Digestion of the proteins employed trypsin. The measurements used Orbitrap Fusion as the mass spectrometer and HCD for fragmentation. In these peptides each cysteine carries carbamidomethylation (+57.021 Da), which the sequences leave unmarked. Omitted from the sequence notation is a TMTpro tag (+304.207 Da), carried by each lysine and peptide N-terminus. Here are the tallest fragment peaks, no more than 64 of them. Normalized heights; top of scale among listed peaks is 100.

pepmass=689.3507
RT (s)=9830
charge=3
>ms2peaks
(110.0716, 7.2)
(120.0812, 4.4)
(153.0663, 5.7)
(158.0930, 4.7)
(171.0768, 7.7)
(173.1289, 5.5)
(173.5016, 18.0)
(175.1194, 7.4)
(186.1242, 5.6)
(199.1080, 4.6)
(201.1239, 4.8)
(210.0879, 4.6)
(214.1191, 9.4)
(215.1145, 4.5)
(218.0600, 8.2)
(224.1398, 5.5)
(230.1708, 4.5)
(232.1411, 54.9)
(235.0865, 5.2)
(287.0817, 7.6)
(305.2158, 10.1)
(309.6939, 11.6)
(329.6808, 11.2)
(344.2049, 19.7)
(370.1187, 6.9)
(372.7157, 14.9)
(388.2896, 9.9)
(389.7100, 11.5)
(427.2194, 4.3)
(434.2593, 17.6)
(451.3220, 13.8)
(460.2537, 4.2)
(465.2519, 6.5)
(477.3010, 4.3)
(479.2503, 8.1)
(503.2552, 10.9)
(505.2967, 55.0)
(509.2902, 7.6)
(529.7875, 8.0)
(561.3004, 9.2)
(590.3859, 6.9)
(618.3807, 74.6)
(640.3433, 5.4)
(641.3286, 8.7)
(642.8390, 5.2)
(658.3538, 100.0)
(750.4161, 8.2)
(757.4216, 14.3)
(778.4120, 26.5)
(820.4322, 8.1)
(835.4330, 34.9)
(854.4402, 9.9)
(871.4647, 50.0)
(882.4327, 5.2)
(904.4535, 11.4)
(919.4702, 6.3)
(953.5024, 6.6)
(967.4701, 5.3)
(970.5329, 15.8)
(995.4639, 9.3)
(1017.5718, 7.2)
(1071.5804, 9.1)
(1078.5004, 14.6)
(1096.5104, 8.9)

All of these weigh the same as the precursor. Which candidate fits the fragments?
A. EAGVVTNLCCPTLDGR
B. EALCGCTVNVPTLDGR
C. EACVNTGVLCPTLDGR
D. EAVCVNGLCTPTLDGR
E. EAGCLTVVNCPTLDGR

The answer is EALCGCTVNVPTLDGR, option B. Matching b and y ions: 8 for A, 17 for B, 8 for C, 8 for D and 9 for E.

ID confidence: very strong
Explained peaks: y1 at 175.1194, y2 at 232.1411, y4 at 460.2537, y5 at 561.3004, y6 at 658.3538, y6++ at 329.6808, y7 at 757.4216, y8 at 871.4647, y9 at 970.5329, y10 at 1071.5804, b1 at 434.2593, b2 at 505.2967, b3 at 618.3807, b4 at 778.4120, b5 at 835.4330, b6 at 995.4639, b7 at 1096.5104, y1-NH3 at 158.0930, y2-NH3 at 215.1145, y6-H2O at 640.3433, y6-NH3 at 641.3286, y8-NH3 at 854.4402, y9-NH3 at 953.5024, b7-H2O at 1078.5004, a2 at 477.3010, a3 at 590.3859, a4 at 750.4161, a6 at 967.4701, TV-CO internal at 173.1289, VN-CO internal at 186.1242, PT internal at 199.1080, TV internal at 201.1239, VN internal at 214.1191, CG internal at 218.0600, PTLD internal at 427.2194, tag ion at 305.2158